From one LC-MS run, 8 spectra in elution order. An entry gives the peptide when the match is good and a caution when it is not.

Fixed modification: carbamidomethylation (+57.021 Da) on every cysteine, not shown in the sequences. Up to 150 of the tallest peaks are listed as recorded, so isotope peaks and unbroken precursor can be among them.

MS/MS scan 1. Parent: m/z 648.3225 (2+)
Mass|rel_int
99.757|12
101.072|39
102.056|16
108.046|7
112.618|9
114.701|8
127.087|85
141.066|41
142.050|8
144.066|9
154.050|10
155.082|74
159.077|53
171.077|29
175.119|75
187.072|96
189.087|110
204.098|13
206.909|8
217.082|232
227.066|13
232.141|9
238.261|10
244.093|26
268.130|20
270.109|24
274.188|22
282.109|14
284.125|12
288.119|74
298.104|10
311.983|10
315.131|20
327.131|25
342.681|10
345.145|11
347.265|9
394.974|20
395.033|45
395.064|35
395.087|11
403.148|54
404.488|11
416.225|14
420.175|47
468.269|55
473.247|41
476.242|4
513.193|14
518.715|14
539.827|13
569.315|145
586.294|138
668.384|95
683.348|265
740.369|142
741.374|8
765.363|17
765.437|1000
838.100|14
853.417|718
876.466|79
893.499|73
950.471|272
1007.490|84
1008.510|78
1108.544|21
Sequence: SEASYRAQVER
Estimated probability: 90%
Peaks accounted for: b2 at 217.082 | a2 at 189.087 | y1 at 175.119 | b3 at 288.119 | immonium Q at 101.072 | b3-H2O at 270.109 | immonium E at 102.056

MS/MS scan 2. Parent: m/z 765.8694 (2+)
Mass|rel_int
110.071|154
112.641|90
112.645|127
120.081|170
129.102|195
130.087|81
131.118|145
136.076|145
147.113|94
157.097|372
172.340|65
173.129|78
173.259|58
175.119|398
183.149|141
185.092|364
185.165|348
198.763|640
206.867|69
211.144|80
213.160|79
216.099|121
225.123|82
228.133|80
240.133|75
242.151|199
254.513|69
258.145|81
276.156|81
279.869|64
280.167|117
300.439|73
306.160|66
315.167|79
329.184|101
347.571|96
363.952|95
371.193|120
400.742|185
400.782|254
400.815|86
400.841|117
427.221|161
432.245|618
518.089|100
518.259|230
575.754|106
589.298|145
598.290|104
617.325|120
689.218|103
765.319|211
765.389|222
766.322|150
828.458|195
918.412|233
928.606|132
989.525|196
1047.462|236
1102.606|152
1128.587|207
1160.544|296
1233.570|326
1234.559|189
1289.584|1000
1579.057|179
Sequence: SPIESAEDLANQEK
Estimated probability: 99%
Peaks accounted for: a2 at 157.097 | b2 at 185.092 | y11 at 1233.570 | y4 at 518.259 | y1-H2O at 129.102 | b4 at 427.221 | y5 at 589.298 | b3-H2O at 280.167 | y1 at 147.113 | y2 at 276.156 | y2-H2O at 258.145 | y1-NH3 at 130.087

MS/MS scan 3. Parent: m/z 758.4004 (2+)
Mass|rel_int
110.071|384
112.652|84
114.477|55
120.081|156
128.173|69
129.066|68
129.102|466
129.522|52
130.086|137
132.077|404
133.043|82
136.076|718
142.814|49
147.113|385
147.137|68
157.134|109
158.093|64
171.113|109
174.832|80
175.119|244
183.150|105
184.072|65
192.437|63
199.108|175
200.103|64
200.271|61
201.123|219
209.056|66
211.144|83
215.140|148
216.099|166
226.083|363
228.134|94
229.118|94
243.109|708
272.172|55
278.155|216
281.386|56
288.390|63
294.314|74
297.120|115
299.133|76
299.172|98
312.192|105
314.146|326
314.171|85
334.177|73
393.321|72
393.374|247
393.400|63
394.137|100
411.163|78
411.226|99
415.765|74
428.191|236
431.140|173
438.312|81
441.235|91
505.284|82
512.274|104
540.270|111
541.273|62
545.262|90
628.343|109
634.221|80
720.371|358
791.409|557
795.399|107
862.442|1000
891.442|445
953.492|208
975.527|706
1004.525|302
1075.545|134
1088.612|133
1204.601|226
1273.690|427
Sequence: NQANLLAASQNLMK
Estimated probability: 99%
Peaks accounted for: y8 at 862.442 | b2 at 243.109 | y9 at 975.527 | y7 at 791.409 | y1-H2O at 129.102 | y12 at 1273.690 | y1 at 147.113 | b2-NH3 at 226.083 | y6 at 720.371 | b3 at 314.146 | b4 at 428.191 | y2 at 278.155 | internal SQ at 216.099 | y1-NH3 at 130.086 | y10 at 1088.612 | b3-NH3 at 297.120 | y12-H2O^2 at 628.343 | internal ANL at 299.172 | internal NL at 228.134 | y4 at 505.284 | b4-NH3 at 411.163 | internal QA at 200.103

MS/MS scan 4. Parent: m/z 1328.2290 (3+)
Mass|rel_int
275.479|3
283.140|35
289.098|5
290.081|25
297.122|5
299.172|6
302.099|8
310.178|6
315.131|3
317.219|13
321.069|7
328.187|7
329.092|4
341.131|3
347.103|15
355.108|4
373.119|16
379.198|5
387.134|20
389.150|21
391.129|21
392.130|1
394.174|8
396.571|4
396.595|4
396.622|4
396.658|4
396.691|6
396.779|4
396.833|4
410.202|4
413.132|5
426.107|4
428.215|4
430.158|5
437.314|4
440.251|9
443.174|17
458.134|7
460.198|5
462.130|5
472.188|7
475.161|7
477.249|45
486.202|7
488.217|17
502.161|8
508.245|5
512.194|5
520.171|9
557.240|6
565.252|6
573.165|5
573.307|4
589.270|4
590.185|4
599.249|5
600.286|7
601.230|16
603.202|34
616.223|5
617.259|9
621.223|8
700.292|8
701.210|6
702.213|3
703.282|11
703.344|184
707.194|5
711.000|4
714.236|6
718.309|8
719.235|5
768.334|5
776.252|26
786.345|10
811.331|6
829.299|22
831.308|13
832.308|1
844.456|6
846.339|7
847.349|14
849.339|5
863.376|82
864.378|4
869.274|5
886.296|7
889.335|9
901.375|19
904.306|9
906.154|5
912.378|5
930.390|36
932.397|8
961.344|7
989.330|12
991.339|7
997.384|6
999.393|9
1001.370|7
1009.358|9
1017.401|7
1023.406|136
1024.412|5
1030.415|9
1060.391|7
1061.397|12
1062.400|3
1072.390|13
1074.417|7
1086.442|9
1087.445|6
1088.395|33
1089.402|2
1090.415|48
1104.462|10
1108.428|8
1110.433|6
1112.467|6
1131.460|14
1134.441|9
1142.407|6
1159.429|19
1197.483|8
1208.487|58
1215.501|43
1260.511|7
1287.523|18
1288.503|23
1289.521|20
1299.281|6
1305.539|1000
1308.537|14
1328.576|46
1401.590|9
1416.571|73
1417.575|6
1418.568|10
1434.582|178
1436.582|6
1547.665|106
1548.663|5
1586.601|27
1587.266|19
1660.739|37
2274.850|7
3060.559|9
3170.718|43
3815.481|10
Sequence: EVVCETETCPTLQCGEDEGQLLEPGQCCPECVAK
Estimated probability: 90%
Peaks accounted for: y11 at 1305.539 | y6 at 703.344 | y12 at 1434.582 | y8 at 1023.406 | b13 at 1547.665 | y7 at 863.376 | y12-H2O at 1416.571 | y10 at 1208.487 | b9-H2O at 1090.415 | y4 at 477.249 | y14 at 1660.739 | b8-H2O at 930.390 | internal PGQ at 283.140 | internal PGQCC at 603.202 | internal CE at 290.081 | internal VCE at 389.150 | internal CET at 391.129 | internal CPE at 387.134 | y11-H2O at 1287.523 | b4 at 488.217 | internal CET-H2O at 373.119 | internal CGE at 347.103 | b7 at 847.349 | y3 at 317.219 | y12-H2O+2i at 1418.568 | y9-NH3 at 1134.441 | b5 at 617.259 | internal PTLQ at 440.251 | internal CETE at 520.171 | b12-H2O at 1401.590 | b6-H2O at 700.292 | internal GED at 302.099 | b6 at 718.309 | b9 at 1108.428 | internal CC at 321.069 | b3 at 328.187 | internal QCGE at 475.161 | internal PECV at 486.202 | y12-H2O+i at 1417.575 | internal PECVA at 557.240 | internal GQL at 299.172 | b3-H2O at 310.178 | internal CGED at 462.130 | b5-H2O at 599.249 | b13+i at 1548.663 | internal QC at 289.098 | internal DEGQ at 430.158 | y8+i at 1024.412 | internal CGE-H2O at 329.092 | y5-NH3 at 589.270 | internal EGQL at 428.215 | y7+i at 864.378 | internal EGQ at 315.131 | internal CET+i at 392.130

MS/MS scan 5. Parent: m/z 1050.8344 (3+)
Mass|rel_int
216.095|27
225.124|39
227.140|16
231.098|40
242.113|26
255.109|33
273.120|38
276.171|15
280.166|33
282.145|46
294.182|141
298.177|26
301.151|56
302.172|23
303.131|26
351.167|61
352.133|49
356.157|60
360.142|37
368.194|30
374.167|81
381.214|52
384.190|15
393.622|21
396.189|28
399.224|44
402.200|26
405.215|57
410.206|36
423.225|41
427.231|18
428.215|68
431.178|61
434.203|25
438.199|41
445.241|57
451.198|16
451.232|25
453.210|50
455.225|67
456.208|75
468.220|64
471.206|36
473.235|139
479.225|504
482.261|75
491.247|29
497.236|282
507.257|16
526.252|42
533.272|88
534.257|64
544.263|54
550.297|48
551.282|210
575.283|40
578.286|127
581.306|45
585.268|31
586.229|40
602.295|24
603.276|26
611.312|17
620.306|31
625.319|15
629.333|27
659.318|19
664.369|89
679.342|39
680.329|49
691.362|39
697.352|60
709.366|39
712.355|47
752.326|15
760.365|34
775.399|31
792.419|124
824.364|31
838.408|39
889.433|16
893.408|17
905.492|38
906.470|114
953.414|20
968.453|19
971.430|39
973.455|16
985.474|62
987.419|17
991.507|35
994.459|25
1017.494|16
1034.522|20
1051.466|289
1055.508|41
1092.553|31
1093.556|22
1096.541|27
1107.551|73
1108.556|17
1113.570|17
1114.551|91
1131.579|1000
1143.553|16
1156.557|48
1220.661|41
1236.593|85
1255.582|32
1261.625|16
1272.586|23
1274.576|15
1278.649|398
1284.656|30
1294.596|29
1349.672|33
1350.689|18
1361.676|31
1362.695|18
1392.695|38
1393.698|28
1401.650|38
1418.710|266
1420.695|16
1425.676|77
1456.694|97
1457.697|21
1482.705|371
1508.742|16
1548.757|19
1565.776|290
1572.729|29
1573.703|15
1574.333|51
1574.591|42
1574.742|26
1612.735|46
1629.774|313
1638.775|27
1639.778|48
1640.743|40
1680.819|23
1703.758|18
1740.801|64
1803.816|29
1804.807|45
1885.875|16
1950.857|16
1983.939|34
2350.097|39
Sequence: TEEALVPCNVDKDASTAIESDITLSTNEK
Estimated probability: 90%
Peaks accounted for: b15 at 1629.774 | y4-H2O at 473.235 | y5 at 578.286 | y7 at 792.419 | y11 at 1236.593 | y10 at 1107.551 | b4 at 431.178 | b5 at 544.263 | b15-NH3 at 1612.735 | b5-H2O at 526.252 | b2 at 231.098 | y6 at 691.362 | y8 at 905.492 | b3 at 360.142 | y12 at 1349.672 | y7-NH3 at 775.399 | y4 at 491.247 | y10+i at 1108.556 | y17-NH3^2 at 889.433 | y13 at 1420.695 | b6-H2O at 625.319
Looks chimeric with: ATSNVFGM[+15.9949]FPQNQIQEFK, charge 2, m/z 1051.50; its peaks: y2 at 294.182 | b4 at 374.167 | y3 at 423.225 | y4 at 551.282 | b6 at 620.306 | y5 at 664.369 | b8 at 824.364 | y7 at 906.470 | b9 at 971.430 | y8 at 1034.522 | y9 at 1131.579 | y10 at 1278.649 | y12 at 1482.705

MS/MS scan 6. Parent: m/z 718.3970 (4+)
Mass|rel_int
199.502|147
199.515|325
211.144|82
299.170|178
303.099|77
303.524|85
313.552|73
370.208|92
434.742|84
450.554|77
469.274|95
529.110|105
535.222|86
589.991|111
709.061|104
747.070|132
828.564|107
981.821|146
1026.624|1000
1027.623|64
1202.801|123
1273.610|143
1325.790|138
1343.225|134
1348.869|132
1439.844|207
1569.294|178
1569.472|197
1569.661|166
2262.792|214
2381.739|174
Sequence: AVQAVSAAFEGATGTALGEIPLIEASIRK
Estimated probability: 60%
Peaks accounted for: y9 at 1026.624 | b3 at 299.170 | y12 at 1325.790 | b5 at 469.274 | b4 at 370.208 | y9+i at 1027.623

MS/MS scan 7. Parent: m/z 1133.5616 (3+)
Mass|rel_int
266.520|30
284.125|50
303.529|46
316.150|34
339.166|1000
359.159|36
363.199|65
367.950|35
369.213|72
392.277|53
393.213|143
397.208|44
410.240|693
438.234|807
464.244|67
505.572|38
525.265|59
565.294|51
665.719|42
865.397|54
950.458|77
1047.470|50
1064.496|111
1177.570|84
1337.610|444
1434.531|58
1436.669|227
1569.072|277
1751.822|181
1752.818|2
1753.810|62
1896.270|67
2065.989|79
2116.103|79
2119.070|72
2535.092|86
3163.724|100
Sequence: [-17.0265]-QINVIPEGIQQETTLSDIVCLNEQQTTSTR
Estimated probability: 90%
Peaks accounted for: b3 at 339.166 | b4 at 438.234 | a4 at 410.240 | y11 at 1337.610 | y12 at 1436.669 | y15 at 1751.822 | y9 at 1064.496 | y10 at 1177.570 | y8 at 950.458 | y4 at 464.244 | y3 at 363.199 | internal PEGIQ at 525.265 | y5 at 565.294 | internal PEG at 284.125 | y9-NH3 at 1047.470 | internal IPEG at 397.208 | internal QET at 359.159 | internal LSD at 316.150 | y15+i at 1752.818

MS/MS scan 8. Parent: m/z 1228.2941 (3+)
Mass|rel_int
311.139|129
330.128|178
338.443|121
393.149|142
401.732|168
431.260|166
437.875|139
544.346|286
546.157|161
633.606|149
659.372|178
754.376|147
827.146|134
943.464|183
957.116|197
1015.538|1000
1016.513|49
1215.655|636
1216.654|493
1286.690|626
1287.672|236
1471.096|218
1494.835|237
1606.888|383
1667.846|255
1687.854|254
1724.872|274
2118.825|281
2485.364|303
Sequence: YFVSSGIVTVNSDSSIQVLAEEAASLDQLDLNAVK
Estimated probability: 60%
Peaks accounted for: y9 at 1015.538 | y11 at 1215.655 | y12 at 1286.690 | y11+i at 1216.654 | y5 at 544.346 | internal AEE at 330.128 | y6 at 659.372 | y4 at 431.260 | b7 at 754.376 | b2 at 311.139

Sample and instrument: Sample from Schistosoma mansoni. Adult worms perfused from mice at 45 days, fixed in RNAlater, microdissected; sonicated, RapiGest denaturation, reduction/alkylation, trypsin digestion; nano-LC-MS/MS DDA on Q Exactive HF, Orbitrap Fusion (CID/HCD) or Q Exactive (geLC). Conditions of this sample: material: esophageal fragment; time: adult, 45 days after mouse infection. Digestion protease: trypsin.